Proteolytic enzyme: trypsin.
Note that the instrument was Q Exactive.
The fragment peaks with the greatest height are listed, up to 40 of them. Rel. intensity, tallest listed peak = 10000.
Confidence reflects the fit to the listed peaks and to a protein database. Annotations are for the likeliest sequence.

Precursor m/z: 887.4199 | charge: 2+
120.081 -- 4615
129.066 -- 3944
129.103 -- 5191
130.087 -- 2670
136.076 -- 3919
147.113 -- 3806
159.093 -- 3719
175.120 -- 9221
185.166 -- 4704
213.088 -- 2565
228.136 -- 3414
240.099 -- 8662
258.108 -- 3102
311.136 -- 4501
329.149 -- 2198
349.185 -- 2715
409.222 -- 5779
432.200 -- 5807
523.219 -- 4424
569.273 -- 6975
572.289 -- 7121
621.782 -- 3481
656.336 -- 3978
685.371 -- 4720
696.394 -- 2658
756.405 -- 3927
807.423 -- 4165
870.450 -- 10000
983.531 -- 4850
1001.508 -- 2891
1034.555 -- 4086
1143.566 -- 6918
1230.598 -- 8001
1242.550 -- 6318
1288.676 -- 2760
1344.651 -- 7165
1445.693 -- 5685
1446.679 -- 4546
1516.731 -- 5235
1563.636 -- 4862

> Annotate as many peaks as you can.
- 136.076: immonium Y
- 175.120: y1
- 228.136: IN internal
- 240.099: b2-H2O
- 258.108: b2
- 311.136: b3-H2O
- 329.149: b3
- 409.222: y3
- 572.289: y4
- 685.371: y5
- 756.405: y6
- 870.450: y7
- 983.531: y8
- 1143.566: y9
- 1230.598: y10
- 1344.651: y11
- 1445.693: y12
- 1516.731: y13

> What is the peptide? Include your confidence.
EQATNSC(cam)INALYAYR [almost certain, 99%]

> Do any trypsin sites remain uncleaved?
No missed sites.

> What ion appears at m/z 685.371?
m/z 685.371 represents y5, namely the last 5 residues (LYAYR), charge 1+.